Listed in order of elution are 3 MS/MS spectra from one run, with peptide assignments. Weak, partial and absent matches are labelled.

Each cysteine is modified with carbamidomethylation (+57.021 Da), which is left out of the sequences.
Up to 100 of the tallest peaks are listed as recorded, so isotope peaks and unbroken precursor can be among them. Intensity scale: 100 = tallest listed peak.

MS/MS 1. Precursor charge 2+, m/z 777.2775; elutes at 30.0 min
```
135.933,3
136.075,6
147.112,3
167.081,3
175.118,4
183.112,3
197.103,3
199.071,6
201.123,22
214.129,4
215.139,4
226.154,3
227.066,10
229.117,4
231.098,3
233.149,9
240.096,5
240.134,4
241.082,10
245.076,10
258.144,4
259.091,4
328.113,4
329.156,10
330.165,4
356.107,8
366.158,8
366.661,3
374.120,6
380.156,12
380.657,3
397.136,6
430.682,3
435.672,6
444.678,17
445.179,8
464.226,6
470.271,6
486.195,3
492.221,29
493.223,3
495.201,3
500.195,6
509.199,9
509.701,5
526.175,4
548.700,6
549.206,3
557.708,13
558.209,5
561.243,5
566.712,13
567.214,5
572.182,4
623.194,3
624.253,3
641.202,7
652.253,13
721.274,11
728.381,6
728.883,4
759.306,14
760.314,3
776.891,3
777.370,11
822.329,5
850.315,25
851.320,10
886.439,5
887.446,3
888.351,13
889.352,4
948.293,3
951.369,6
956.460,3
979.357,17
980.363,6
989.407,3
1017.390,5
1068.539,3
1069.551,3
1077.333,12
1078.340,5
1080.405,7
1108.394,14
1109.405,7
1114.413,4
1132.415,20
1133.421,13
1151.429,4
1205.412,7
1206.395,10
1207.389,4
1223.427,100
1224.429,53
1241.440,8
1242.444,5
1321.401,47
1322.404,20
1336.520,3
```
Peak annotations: immonium Y at 136.08; b(2)-NH3 at 197.10; internal-DI-CO at 201.12; b(2) at 214.13; y(2)-H2O at 215.14; internal-ED-H2O at 227.07; internal-DI at 229.12; internal-EE-CO at 231.10; y(2) at 233.15; internal-EE-H2O at 241.08; internal-ED at 245.08; internal-EE at 259.09; b(3) at 329.16; y(3)-H2O at 330.17; internal-EED-H2O at 356.11; internal-EED at 374.12; a(4) at 464.23; b(4) at 492.22; b(4) iso1 at 493.22; a(5) at 624.25; b(5) at 652.25; b(6)-H3PO4 at 721.27; b(7)-H3PO4 at 850.32; b(7)-H3PO4 iso1 at 851.32; b(7) at 948.29; b(8)-H3PO4 at 979.36; b(8)-H3PO4 iso1 at 980.36; b(8) at 1077.33; b(8) iso1 at 1078.34; b(9)-H3PO4 at 1108.39; b(9)-H3PO4 iso1 at 1109.41; b(10)-H3PO4 at 1223.43; b(10)-H3PO4 iso1 at 1224.43; b(10) at 1321.40; b(10) iso1 at 1322.40; b(11)-H3PO4 at 1336.52
Call: GRDYCS(ph)EEEDIT - 0.99
Modified residues: phosphorylation on S6; Theoretical neutral mass: 1552.5389 Da; Intensity explained: 57%

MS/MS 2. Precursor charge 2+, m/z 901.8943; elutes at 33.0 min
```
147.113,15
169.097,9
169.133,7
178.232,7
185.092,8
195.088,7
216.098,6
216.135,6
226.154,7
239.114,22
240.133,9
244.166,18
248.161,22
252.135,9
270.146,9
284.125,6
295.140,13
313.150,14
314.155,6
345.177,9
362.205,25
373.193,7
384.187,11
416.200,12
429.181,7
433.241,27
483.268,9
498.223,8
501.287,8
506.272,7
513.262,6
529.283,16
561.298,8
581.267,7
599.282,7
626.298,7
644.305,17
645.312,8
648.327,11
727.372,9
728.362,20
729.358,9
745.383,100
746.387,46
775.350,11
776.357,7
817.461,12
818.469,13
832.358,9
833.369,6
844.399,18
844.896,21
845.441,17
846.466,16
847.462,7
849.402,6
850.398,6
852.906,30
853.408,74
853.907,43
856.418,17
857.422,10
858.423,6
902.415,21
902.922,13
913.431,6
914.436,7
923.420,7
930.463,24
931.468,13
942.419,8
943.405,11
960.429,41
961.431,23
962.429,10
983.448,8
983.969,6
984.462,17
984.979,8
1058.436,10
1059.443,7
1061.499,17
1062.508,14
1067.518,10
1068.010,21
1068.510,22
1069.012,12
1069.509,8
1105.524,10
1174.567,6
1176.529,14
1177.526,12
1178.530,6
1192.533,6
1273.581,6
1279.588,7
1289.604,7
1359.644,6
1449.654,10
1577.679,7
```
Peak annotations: y(1) at 147.11; internal-PS at 185.09; internal-SQ at 216.10; b(2) at 216.14; y(2) at 248.16; internal-QPS-H2O at 295.14; internal-QPS at 313.15; internal-QPS iso1 at 314.16; y(3)-NH3 at 345.18; y(3) at 362.21; internal-PSQA at 384.19; b(4)-H3PO4 at 416.20; y(4) at 433.24; b(5)-H3PO4 at 529.28; y(5) at 561.30; internal-PSQANT at 599.28; b(6)-H3PO4 at 644.31; b(6)-H3PO4 iso1 at 645.31; y(6) at 648.33; y(7)-H2O at 727.37; y(7)-NH3 at 728.36; y(7) at 745.38; y(7) iso1 at 746.39; b(7)-H3PO4 at 775.35; b(7)-H3PO4 iso1 at 776.36; b(8)-H3PO4 at 832.36; precursor-H3PO4²⁺ at 852.91; y(8)-NH3 at 856.42; y(8)-NH3 iso1 at 857.42; y(8)-NH3 iso2 at 858.42; y(9)-NH3 at 913.43; y(9) at 930.46; y(9) iso1 at 931.47; b(9)-H3PO4 at 960.43; b(9)-H3PO4 iso1 at 961.43; b(9)-H3PO4 iso2 at 962.43; y(10) at 1061.50; y(10) iso1 at 1062.51; y(11) at 1176.53; y(11) iso1 at 1177.53; y(11) iso2 at 1178.53; y(12) at 1289.60
Call: KSMS(ph)LDMGQPSQANTK - 0.95
Modified residues: phosphorylation on S4; Theoretical neutral mass: 1801.7740 Da; Intensity explained: 50%

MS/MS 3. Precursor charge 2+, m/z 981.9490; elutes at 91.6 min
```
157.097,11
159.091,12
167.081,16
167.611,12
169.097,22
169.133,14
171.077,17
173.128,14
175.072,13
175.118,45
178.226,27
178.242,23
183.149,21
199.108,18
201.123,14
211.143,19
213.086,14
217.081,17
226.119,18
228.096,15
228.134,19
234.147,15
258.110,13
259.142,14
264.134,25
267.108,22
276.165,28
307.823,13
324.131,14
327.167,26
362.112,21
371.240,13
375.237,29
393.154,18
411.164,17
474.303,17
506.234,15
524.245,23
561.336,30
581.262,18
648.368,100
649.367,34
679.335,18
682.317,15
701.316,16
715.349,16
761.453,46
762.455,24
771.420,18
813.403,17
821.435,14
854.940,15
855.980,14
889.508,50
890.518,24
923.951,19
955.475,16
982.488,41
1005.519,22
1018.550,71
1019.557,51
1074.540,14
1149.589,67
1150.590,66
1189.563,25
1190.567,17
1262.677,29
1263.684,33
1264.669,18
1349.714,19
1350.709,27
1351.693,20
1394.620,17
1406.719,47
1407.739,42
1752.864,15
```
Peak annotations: b(2) at 175.07; y(1) at 175.12; y(2)-NH3 at 259.14; y(2) at 276.17; y(3) at 375.24; y(4) at 474.30; y(5) at 561.34; y(6) at 648.37; y(6) iso1 at 649.37; y(7) at 761.45; y(7) iso1 at 762.46; y(8) at 889.51; y(8) iso1 at 890.52; y(9) at 1018.55; y(9) iso1 at 1019.56; y(10) at 1149.59; y(10) iso1 at 1150.59; y(11) at 1262.68; y(11) iso1 at 1263.68; y(12) at 1349.71; y(12) iso1 at 1350.71; y(13) at 1406.72
Call: SSS(ph)SQGSLMEQISSVVTR - 0.50 or SSSS(ph)QGSLMEQISSVVTR - 0.35 or S(ph)SSSQGSLMEQISSVVTR - 0.05
Same sequence; the site is what is uncertain.

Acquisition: organism=Mus musculus. Conditions of this sample: strain: C57; material: sensorimotor cortex homogenate; treatment: alpha-synuclein preformed fibrils; time: 3 months post-injection; extract: phosphopeptide enrichment (PolyMAC). Digestion: trypsin. Fragmentation: HCD; instrument: Orbitrap Fusion Lumos.